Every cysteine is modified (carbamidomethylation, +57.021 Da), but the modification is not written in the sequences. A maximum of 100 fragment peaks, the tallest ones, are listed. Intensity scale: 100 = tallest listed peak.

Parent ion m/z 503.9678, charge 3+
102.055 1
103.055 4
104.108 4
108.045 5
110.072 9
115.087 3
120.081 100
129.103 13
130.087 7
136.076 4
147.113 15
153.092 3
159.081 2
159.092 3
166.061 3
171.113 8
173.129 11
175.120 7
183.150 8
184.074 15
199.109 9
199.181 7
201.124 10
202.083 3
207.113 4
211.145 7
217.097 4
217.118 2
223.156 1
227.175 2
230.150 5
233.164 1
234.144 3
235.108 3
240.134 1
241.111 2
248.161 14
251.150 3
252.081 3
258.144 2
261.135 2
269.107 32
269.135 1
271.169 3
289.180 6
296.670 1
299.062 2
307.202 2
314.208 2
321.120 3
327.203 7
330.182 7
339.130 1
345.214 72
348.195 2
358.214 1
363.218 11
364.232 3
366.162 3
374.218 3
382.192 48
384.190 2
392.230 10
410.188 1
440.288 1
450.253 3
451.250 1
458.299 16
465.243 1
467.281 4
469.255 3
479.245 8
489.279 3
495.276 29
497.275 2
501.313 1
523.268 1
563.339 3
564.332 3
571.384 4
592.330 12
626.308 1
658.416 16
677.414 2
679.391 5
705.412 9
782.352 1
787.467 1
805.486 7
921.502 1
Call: MHILPLFSLLPTK - 99%
Modified residues: none
Calculated monoisotopic mass: 1508.8789 Da
Share of listed intensity explained: 77%
Cleavages seen: 11 of 12
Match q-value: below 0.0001
Protein's organism: Neurospora crassa
Neutral mass: 1508.882 Da
Order taken from the database: M1-H2
Ion assignments: y1 = 147.113, y2 = 248.161, y3 = 345.214, y4 = 458.299, y5 = 571.384, y6 = 658.416, y7 = 805.486, b2 = 269.107, b3 = 382.192, b4 = 495.276, b5 = 592.330, b5^2 = 296.670, b6 = 705.412, y1-H2O = 129.103, y1-NH3 = 130.087, y2-H2O = 230.150, y3-H2O = 327.203, y4-H2O = 440.288, y7-H2O = 787.467, b8-H2O = 921.502, a2 = 241.111, a4 = 467.281, a5 = 564.332, a6 = 677.414, int(PT-CO) = 171.113, int(SL-CO) = 173.129, int(LP-CO) = 183.150, int(PT) = 199.109, int(IL-CO) = 199.181, int(SL) = 201.124, int(FS-CO) = 207.113, int(LP) = 211.145, int(FS-H2O) = 217.097, int(HI-CO) = 223.156, int(IL) = 227.175, int(FS) = 235.108, int(HI) = 251.150, int(SLL) = 314.208, int(LFS-H2O) = 330.182, int(LFS) = 348.195, int(PLF) = 358.214, H immonium = 110.072, F immonium = 120.081

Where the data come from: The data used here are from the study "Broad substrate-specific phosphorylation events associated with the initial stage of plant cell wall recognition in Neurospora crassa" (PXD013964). Species of origin: Neurospora crassa. Sample conditions: strain: FGSC 2489; genotype: wild type; medium: Vogel's salts, pre-grown on 2% sucrose; treatment: cellobiose; dose: 0.5%; time: 2 minute. Peptides were produced with trypsin as the protease. The measurements were made on Q Exactive.